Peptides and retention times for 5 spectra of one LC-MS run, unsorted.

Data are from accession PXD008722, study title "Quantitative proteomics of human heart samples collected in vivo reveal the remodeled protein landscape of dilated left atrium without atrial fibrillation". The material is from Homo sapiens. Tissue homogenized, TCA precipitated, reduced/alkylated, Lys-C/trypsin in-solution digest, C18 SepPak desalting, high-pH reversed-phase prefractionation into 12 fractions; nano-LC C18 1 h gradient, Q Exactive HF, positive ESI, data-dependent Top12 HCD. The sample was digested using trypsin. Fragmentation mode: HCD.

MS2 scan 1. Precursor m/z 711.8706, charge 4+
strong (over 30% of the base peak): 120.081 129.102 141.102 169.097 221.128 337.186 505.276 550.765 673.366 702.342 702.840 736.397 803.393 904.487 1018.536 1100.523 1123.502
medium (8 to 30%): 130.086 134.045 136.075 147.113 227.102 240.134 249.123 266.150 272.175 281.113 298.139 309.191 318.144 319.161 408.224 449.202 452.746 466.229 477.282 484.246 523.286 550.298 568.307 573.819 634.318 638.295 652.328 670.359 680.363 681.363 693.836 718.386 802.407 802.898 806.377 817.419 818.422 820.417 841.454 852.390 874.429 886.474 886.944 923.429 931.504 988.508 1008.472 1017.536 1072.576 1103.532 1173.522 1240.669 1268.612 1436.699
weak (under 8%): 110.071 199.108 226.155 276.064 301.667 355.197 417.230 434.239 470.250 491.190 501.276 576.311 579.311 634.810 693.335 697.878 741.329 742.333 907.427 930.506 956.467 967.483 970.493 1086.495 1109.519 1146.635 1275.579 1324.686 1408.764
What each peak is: immonium F = 120.08, y1 = 134.05, b5-H2O 2+ = 240.13, int PAP = 266.15, y2 = 281.11, int APE = 298.14, int PAPA = 337.19, int PKE = 355.20, b9-H2O 2+ = 408.22, b9 2+ = 417.23, int PAPAP = 434.24, y4 = 449.20, b10 2+ = 452.75, int PAPEA = 466.23, b11 2+ = 501.28, int PAPAPA = 505.28, int PEAPK = 523.29, b6-H2O = 550.30, y10 2+ = 550.77, b6 = 568.31, b13-H2O 2+ = 576.31, y12 2+ = 634.81, int PEAPKE = 652.33, int PKEPAF = 670.36, b8-H2O = 718.39, b8 = 736.40, y16 2+ = 802.90, y7 = 803.39, y8 = 874.43, b10-H2O = 886.47, y18 2+ = 886.94, b10 = 904.49, b12 = 1072.58, y10 = 1100.52, b14 = 1240.67, y12 = 1268.61, b16 = 1408.76, y14 = 1436.70
Suggested sequence: EAAKPAPAPAPAPAPAPAPAPEAPKEPAFD (confident)
RT: 37.3 min

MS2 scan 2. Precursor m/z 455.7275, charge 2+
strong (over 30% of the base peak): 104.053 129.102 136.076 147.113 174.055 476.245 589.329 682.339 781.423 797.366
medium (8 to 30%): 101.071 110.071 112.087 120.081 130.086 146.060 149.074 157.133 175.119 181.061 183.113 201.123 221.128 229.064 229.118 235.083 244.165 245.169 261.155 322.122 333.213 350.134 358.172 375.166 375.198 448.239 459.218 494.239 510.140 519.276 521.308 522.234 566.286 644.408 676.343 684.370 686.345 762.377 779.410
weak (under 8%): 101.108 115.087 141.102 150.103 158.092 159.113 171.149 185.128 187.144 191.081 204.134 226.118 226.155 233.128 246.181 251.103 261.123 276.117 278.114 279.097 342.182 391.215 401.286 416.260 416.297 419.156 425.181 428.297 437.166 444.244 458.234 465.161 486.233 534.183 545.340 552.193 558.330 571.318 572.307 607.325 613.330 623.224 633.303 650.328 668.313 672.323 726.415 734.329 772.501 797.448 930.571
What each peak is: immonium K = 101.11, immonium M = 104.05, y1-H2O = 129.10, y1-NH3 = 130.09, y1 = 147.11, y2 = 204.13, y3 = 261.16, b2 = 322.12, y4-NH3 = 358.17, y4 = 375.20, y5-H2O = 458.23, y5-NH3 = 459.22, y5 = 476.25, y6-H2O = 571.32, y6-NH3 = 572.31, y6 = 589.33, y7-NH3 = 762.38, y7 = 779.41
Suggested sequence: MW(kyn)ITNGGK (fairly confident)
RT: 20.6 min

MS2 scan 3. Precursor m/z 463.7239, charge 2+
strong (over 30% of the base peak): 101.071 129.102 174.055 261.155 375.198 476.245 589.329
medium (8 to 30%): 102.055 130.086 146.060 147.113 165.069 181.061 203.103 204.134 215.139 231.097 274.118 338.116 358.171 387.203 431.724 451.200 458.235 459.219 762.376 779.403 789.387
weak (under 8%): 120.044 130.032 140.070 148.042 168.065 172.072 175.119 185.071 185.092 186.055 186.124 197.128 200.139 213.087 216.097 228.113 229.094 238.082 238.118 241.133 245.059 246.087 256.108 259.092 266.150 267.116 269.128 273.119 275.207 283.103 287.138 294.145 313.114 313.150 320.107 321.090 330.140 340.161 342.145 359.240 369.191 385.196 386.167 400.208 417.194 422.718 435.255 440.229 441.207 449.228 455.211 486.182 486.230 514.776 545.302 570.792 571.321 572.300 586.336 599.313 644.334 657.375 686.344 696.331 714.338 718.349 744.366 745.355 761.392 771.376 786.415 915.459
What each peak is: y1-H2O = 129.10, y1-NH3 = 130.09, y1 = 147.11, int NG = 172.07, y2-H2O = 186.12, int IT-H2O = 197.13, y2 = 204.13, int IT = 215.14, int TN = 216.10, int NGG = 229.09, y3 = 261.16, int TNG = 273.12, b2-CH4SO = 274.12, b2-H2O = 320.11, int TNGG = 330.14, b2 = 338.12, y4-NH3 = 358.17, y4 = 375.20, b3-CH4SO = 387.20, precursor-CH4SO 2+ = 431.72, b3 = 451.20, precursor-NH3 2+ = 455.21, y5-H2O = 458.24, y5-NH3 = 459.22, y5 = 476.25, y6-H2O = 571.32, y6-NH3 = 572.30, y6 = 589.33, y7-H2O = 761.39, y7-NH3 = 762.38, y7 = 779.40
Suggested sequence: M(ox)W(kyn)ITNGGK (fairly confident)
RT: 13.6 min

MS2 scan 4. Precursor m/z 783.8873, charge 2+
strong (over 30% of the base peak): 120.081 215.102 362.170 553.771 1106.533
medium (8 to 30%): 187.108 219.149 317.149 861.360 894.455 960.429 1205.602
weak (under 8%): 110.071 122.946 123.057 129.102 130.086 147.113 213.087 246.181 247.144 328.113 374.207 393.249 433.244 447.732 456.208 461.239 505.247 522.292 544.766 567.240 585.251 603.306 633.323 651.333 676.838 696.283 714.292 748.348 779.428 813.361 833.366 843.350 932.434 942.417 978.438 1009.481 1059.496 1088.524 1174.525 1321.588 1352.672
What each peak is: immonium F = 120.08, y1-H2O = 129.10, y1-NH3 = 130.09, y1 = 147.11, a2 = 187.11, int PD = 213.09, b2 = 215.10, int VF-CO = 219.15, y2 = 246.18, int VF = 247.14, int PDD = 328.11, b3 = 362.17, y3 = 393.25, a4 = 433.24, y7 2+ = 447.73, int PDDK = 456.21, b4 = 461.24, y8 2+ = 505.25, y4 = 522.29, y9-H2O 2+ = 544.77, y9 2+ = 553.77, int PDDKQ(deam) = 585.25, y10 2+ = 603.31, y5-H2O = 633.32, y5 = 651.33, y11 2+ = 676.84, int PDDKQ(deam)E = 714.29, y6 = 779.43, y7 = 894.46, y8 = 1009.48, y9-H2O = 1088.52, y9 = 1106.53, b10 = 1174.53, y10 = 1205.60, b11 = 1321.59, y11 = 1352.67
Suggested sequence: DVFVPDDKQ(deam)EFVK (confident)
RT: 38.8 min

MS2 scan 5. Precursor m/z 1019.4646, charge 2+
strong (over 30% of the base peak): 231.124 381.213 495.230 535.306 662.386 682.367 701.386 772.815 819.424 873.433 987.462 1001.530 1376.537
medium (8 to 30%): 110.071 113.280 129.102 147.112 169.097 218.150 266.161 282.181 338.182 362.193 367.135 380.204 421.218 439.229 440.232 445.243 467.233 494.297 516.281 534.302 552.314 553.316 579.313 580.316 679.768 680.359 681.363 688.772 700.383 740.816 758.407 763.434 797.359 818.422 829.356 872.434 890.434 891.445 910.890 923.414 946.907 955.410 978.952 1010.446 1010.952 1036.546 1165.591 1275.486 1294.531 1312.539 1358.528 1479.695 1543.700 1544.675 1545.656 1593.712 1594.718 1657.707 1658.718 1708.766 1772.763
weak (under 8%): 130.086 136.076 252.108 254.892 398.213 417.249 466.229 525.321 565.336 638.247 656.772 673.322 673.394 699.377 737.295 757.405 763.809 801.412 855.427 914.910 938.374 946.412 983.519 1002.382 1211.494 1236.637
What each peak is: immonium H = 110.07, y1-H2O = 129.10, y1-NH3 = 130.09, immonium Y = 136.08, y1 = 147.11, int PA = 169.10, y2 = 218.15, int HN = 252.11, b2 = 266.16, int PAI = 282.18, b3-H2O = 362.19, int HNN(deam) = 367.14, b3 = 380.20, y3 = 381.21, int PAIY = 445.24, a4 = 467.23, y4 = 494.30, b4 = 495.23, int PAIYA = 516.28, y5 = 565.34, b10 2+ = 638.25, y6 = 662.39, b11-H2O 2+ = 679.77, b11 2+ = 688.77, b12 2+ = 737.30, y7 = 763.43, b13-H2O 2+ = 763.81, b13 2+ = 772.82, b14 2+ = 829.36, b15 2+ = 910.89, y16-CH4SO 2+ = 923.41, b8-CH4SO = 938.37, b16 2+ = 946.41, y16-NH3 2+ = 946.91, y16 2+ = 955.41, precursor-CH4SO 2+ = 987.46, b8 = 1002.38, precursor-NH3 2+ = 1010.95, y9 = 1036.55, y10 = 1165.59, b10-CH4SO = 1211.49, y11 = 1236.64, b10 = 1275.49, b11-CH4SO = 1312.54, b11-H2O = 1358.53, b11 = 1376.54, y13-CH4SO = 1479.70, y13 = 1543.70, b14-CH4SO = 1593.71, y14-CH4SO = 1594.72, b14 = 1657.71, y14 = 1658.72, y15-CH4SO = 1708.77, y15 = 1772.76
Suggested sequence: KHNN(deam)C(cam)M(ox)AEC(cam)LTPAIYAK (confident)
RT: 27.2 min